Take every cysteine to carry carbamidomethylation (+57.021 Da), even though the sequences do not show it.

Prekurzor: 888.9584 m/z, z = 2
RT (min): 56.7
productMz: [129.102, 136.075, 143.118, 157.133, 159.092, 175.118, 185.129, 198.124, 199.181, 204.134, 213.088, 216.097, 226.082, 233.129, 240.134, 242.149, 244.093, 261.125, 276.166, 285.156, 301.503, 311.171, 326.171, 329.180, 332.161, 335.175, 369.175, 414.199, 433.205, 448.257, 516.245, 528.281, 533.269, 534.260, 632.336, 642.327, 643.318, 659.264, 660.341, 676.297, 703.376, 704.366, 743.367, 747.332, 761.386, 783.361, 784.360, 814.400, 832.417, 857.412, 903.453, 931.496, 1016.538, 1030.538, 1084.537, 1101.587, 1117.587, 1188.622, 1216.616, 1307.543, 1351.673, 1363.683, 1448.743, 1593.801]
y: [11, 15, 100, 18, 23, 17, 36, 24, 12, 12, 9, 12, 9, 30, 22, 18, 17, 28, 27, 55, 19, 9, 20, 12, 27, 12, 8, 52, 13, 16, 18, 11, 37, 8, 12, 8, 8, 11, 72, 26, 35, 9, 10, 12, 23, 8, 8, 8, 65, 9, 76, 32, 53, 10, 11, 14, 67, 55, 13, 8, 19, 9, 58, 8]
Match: LAGSPYATLAEAVGAETR (99%)
Modified residues: none | Molecular formula: C77H125N21O27 | Mass error: -1.8 ppm | Explained intensity: 58% | Bond coverage: 14 of 17
What each peak is: y9 (903.453), b7 (660.341), y11 (1117.587), y8 (832.417), y14 (1448.743), y12 (1188.622), y10 (1016.538), y5 (533.269), b2 (185.129), y7 (703.376), int PY-CO (233.129), int PY (261.125), y2 (276.166), int PYA (332.161), b8 (761.386), y13 (1351.673), b3 (242.149), a2 (157.133), y5-NH3 (516.245), y1 (175.118), Y immonium (136.075), int PYAT (433.205), y6 (632.336), int AGS (216.097), b4 (329.180), b8-H2O (743.367), b4-H2O (311.171), y8-H2O (814.400), b7-H2O (642.327)

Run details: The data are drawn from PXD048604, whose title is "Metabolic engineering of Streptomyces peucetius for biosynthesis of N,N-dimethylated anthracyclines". The sample is from Streptomyces peucetius subsp. caesius. The protease used was trypsin. Measured on Q Exactive HF (HCD).